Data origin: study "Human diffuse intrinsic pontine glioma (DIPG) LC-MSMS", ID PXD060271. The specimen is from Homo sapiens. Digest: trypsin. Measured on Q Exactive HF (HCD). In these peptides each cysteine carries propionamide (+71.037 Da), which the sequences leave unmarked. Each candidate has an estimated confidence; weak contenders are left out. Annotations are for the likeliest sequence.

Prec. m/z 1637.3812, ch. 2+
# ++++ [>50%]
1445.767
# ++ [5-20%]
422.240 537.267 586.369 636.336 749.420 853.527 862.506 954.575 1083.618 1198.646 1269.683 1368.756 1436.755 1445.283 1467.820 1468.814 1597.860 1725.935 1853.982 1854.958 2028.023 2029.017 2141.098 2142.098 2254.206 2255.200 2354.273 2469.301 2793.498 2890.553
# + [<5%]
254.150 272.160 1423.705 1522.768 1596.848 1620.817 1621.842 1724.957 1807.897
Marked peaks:
586.37 → y_5
853.53 → y_8 +PAV
954.58 → y_9 +T
1083.62 → y_10 +E
1198.65 → y_11 +D
1269.68 → y_12 +A
1368.76 → y_13 +V
1467.82 → y_14 +V
2028.02 → y_18
2141.10 → y_19 +L
272.16 → b_3 +ALS
1436.76 → y_26-NH3++
254.15 → b_3-H2O
422.24 → IPPN internal
537.27 → PPNID internal
636.34 → PPNIDV internal
1468.81 → y_14 M+1
2029.02 → y_18 M+1
2142.10 → y_19 M+1
Call: ALSIPPNIDVLLCEQEVVADETPAVQAVLR (firm)
PTMs: only the fixed ones; Formula: C144H241N37O47S; Monoisotopic mass: 3272.7326 Da; Intensity explained: 43%; Taxon: Homo sapiens; Precursor neutral mass: 3272.748 Da